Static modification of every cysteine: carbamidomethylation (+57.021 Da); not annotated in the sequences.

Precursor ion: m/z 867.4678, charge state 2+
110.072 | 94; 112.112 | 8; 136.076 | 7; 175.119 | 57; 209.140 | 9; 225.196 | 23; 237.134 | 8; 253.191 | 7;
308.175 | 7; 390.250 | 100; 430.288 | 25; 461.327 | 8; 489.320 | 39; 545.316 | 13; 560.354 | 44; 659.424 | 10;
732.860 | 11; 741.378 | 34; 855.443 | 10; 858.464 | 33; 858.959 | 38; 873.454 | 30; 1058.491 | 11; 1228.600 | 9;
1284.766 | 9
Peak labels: 175.119 is y1+ +R, 430.288 is y3+ +VR, 545.316 is y4+ +D, 873.454 is y7+ +VND, 741.378 is y13++, 253.191 is b2+ +(+26.02)-LL, 390.250 is b3+ +H, 489.320 is b4+ +V, 560.354 is b5+ +A, 659.424 is b6+ +V, 855.443 is y7-H2O+, 1058.491 is y9-NH3+, 1228.600 is y11-NH3+, 732.860 is y13-NH3++, 112.112 is a1+, 225.196 is a2+, 461.327 is a4+, 858.464 is p-H2O++, 858.959 is p-NH3++, 209.140 is int. HV-CO, 237.134 is int. HV, 110.072 is immonium H
Peptide: (+26.02)-LLHVAVSDVNDDVRR 90%
Precursor mass error: -0.6 ppm
Bond coverage: 9 of 14
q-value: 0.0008
Source protein: 26S proteasome non-ATPase regulatory subunit 1 (PSMD1, Q99460)
Residues: 602-616
Measured neutral mass: 1732.921 Da
Residues whose order the peaks leave open: L1-L2, S7-D8, V9-D11, V13-R14

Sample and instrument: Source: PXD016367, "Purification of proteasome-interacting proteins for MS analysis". The biological material was derived from Homo sapiens. Sample details: strain: HCT116; material: cells; genotype: PSMD6-EGFP-3xFLAG knock-in (homozygous); treatment: formaldehyde cross-linking 0.2%; extract: anti-FLAG pull-down, FLAG peptide elution. Proteolytic enzyme: trypsin. Instrument: Q Exactive; fragmentation: HCD.